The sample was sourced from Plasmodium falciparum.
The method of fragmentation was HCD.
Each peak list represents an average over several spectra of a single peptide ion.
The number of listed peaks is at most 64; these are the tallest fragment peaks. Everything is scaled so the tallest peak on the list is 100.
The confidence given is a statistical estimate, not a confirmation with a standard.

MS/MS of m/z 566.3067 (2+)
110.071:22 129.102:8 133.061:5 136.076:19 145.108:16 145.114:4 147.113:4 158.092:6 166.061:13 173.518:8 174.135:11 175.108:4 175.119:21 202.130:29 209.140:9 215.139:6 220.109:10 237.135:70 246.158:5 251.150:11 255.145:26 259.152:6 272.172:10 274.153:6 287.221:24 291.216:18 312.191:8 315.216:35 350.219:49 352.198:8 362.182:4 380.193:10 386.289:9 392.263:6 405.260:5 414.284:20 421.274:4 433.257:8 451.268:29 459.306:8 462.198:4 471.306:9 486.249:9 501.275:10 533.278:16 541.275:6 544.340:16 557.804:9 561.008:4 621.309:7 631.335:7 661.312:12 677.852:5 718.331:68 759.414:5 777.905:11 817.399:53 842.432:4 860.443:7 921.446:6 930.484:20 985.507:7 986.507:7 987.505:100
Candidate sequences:
- [+144.1021]-GIVGC[+57.0215]TQPR [99%]
Modified residues: an iTRAQ 4-plex tag on the N-terminus and carbamidomethylation on C5
Chemical formula: C44[13C]3H82N15[15N]O14S
Calculated mass: 1130.5988 Da
Order not shown by the fragments: T6-Q7
Interpreted peaks:
110.071 22 n/a
129.102 8 n/a
133.061 5 n/a
136.076 19 n/a
145.108 16 intact tag
145.114 4 n/a
147.113 4 n/a
158.092 6 y1-NH3
166.061 13 n/a
173.518 8 n/a
174.135 11 a1
175.108 4 n/a
175.119 21 y1
202.130 29 b1
209.140 9 n/a
215.139 6 n/a
220.109 10 n/a
237.135 70 n/a
246.158 5 n/a
251.150 11 n/a
255.145 26 y2-NH3
259.152 6 n/a
272.172 10 y2
274.153 6 n/a
287.221 24 a2
291.216 18 n/a
312.191 8 n/a
315.216 35 b2
350.219 49 n/a
352.198 8 n/a
362.182 4 n/a
380.193 10 n/a
386.289 9 a3
392.263 6 n/a
405.260 5 n/a
414.284 20 b3
421.274 4 n/a
433.257 8 n/a
451.268 29 n/a
459.306 8 n/a
462.198 4 n/a
471.306 9 b4
486.249 9 n/a
501.275 10 y4
533.278 16 n/a
541.275 6 n/a
544.340 16 n/a
557.804 9 n/a
561.008 4 n/a
621.309 7 n/a
631.335 7 b5
661.312 12 y5
677.852 5 n/a
718.331 68 y6
759.414 5 n/a
777.905 11 n/a
817.399 53 y7
842.432 4 b7-H2O
860.443 7 b7
921.446 6 n/a
930.484 20 y8
985.507 7 n/a
986.507 7 n/a
987.505 100 n/a